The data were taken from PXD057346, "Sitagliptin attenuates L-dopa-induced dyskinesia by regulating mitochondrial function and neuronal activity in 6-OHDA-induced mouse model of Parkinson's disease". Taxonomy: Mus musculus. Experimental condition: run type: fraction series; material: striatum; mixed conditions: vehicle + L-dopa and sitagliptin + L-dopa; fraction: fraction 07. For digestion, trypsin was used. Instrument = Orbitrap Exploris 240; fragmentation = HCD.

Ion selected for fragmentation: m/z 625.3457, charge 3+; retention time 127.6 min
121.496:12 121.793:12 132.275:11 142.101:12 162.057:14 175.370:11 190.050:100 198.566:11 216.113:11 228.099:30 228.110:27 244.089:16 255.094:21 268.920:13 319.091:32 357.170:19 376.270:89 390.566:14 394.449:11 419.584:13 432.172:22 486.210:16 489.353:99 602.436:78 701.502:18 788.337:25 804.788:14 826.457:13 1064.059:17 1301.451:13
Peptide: [Acetyl]-M[Oxidation]ELENIVANTVLLK[TMT6plex]
How sure: 99%
PTMs: acetylation on the N-terminus, oxidation on M1 and a TMT 6/10/11-plex tag on K14
Elemental formula: C80[13C]4H145N18[15N]O26S
Monoisotopic mass: 1873.0433 Da
Precursor error: -15.0 ppm
Backbone bonds with an ion: 8 of 13
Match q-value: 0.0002
What each peak is: 162.057 [a1], 190.050 [b1], 244.089 [int(EN)], 255.094 [b2-CH4SO], 319.091 [b2], 357.170 [int(LEN)], 376.270 [y1], 432.172 [b3], 486.210 [int(ELEN)], 489.353 [y2], 602.436 [y3], 701.502 [y4], 788.337 [b6]